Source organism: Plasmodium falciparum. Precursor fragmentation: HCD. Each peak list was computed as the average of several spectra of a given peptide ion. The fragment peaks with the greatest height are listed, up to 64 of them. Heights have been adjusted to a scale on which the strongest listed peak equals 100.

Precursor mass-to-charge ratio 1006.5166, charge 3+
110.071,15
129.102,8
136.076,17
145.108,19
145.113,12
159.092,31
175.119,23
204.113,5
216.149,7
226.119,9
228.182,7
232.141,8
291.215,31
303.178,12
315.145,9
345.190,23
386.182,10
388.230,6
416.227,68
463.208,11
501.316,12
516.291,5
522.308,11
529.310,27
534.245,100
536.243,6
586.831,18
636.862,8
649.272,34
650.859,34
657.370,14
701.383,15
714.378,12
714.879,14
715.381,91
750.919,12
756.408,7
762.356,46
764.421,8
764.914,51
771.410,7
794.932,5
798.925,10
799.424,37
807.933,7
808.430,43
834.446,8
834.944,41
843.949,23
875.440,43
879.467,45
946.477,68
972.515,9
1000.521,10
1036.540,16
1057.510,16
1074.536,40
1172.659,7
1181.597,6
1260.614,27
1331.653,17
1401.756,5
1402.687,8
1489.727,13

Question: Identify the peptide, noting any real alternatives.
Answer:
- [iTRAQ4plex]-AEAIQNK[iTRAQ4plex]EQEVSAAWQALLDAC[Carbamidomethyl]AGR (99%)

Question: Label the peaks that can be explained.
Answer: 145.108 is whole tag; 159.092 is immonium W; 175.119 is y1; 216.149 is b1; 232.141 is y2; 303.178 is y3; 315.145 is int(WQ); 345.190 is b2; 386.182 is int(AWQ); 388.230 is a3; 416.227 is b3; 463.208 is y4; 501.316 is a4; 516.291 is int(NK[iTRAQ4plex]E); 522.308 is b7++; 529.310 is b4; 534.245 is y5; 586.831 is b8++; 649.272 is y6; 650.859 is b9++; 657.370 is b5; 715.381 is b10++; 756.408 is b11-NH3++; 762.356 is y7; 764.914 is b11++; 771.410 is b6; 799.424 is b12-H2O++; 808.430 is b12++; 834.944 is b13-H2O++; 843.949 is b13++; 875.440 is y8; 879.467 is b14++; 946.477 is y9; 972.515 is b15++; 1000.521 is prec-H2O+++; 1036.540 is b16++; 1057.510 is y10-NH3; 1074.536 is y10; 1172.659 is b8; 1260.614 is y11; 1331.653 is y12; 1402.687 is y13; 1489.727 is y14

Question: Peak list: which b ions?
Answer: b1, b2, b3, b4, b5, b6, b7, b8, b9, b10, b11, b12, b13, b14, b15 and b16.

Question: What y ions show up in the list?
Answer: y1, y2, y3, y4, y5, y6, y7, y8, y9, y10, y11, y12, y13 and y14.